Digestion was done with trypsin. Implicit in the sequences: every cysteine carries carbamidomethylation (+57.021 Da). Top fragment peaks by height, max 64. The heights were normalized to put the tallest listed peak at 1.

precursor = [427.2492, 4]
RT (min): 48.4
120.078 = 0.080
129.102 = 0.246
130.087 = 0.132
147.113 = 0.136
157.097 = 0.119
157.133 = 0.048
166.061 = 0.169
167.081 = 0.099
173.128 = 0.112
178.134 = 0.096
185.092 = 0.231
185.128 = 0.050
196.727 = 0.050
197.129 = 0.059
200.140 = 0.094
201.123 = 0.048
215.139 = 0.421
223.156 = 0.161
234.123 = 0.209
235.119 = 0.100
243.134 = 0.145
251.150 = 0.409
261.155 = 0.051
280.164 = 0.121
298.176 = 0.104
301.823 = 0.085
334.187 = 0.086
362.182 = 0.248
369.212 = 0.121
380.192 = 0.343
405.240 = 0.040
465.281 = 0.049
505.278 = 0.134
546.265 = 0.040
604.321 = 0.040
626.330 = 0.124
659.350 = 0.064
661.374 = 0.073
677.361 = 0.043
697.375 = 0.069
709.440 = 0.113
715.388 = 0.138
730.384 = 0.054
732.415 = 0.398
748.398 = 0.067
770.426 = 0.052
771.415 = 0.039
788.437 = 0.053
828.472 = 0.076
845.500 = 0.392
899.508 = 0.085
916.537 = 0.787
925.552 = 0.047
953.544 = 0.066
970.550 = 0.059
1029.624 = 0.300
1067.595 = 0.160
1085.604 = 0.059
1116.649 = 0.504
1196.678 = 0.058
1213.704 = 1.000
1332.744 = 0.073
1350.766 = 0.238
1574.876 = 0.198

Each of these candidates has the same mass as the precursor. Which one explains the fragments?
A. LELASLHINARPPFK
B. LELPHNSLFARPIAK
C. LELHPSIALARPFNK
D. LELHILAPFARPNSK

Candidate C, LELHPSIALARPFNK. Per candidate, the matched b and y ions number 4 for A, 5 for B, 14 for C and 6 for D.

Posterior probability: 0.99
Assignments: 1213.704: y11, 916.537: y8, 1116.649: y10, 215.139: a2, 251.150: LH internal, 732.415: y6, 845.500: y7, 380.192: ELH internal, 1029.624: y9, 362.182: ELH-H2O internal, 129.102: y1-H2O, 1350.766: y12, 185.092: PS internal, 1574.876: y14-H2O, 223.156: LH-CO internal, 243.134: b2, 715.388: y6-NH3, 147.113: y1, 505.278: y4, 130.087: y1-NH3, 280.164: PSI-H2O internal, 369.212: PSIA internal, 157.097: PS-CO internal, 173.128: SI-CO internal, 298.176: PSI internal, 235.119: HP internal, 167.081: PS-H2O internal, 899.508: y8-NH3, 828.472: y7-NH3, 1332.744: y12-H2O, 661.374: y5, 659.350: b6-H2O, 1196.678: y11-NH3, 788.437: y14-NH3^2+, 261.155: y2, 185.128: IA internal, 201.123: SI internal, 157.133: IA-CO internal, 677.361: b6, 405.240: y11^3+